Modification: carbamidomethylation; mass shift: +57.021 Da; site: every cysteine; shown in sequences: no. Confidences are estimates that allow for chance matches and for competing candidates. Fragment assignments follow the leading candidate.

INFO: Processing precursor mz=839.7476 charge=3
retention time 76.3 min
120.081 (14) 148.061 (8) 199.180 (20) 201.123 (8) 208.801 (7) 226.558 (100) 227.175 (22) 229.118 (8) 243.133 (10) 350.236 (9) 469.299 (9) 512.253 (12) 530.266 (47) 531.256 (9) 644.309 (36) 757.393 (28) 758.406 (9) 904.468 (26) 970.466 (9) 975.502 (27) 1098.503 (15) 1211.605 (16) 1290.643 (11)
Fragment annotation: 530.266 y5 | 644.309 y6 | 757.393 y7 | 904.468 y8 | 975.502 y9 | 1290.643 y12 | 229.118 b2 | 512.253 y5-H2O | 201.123 a2 | 243.133 int LE | 120.081 imm. F
Peptide call: IDSYTYQDKLESVAFLNPNGSR (prob. 0.90)
Precursor mass error: +1.0 ppm
Bonds covered: 7 of 21
From protein: O-glycosyl hydrolase (Ferpe_0453, H9UAQ0)
Location: 434-455
Protein's organism: Fervidobacterium pennivorans
Stretches of unproven order: I1-D2, S3-L10, E11-V13, P18-R22

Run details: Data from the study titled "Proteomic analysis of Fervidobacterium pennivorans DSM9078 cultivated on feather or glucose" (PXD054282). Species: Fervidobacterium pennivorans DSM 9078. Sample conditions: strain: DSM 9078; genome: CP003260. Proteins were subjected to digestion with trypsin. Instrument | Orbitrap Exploris 480.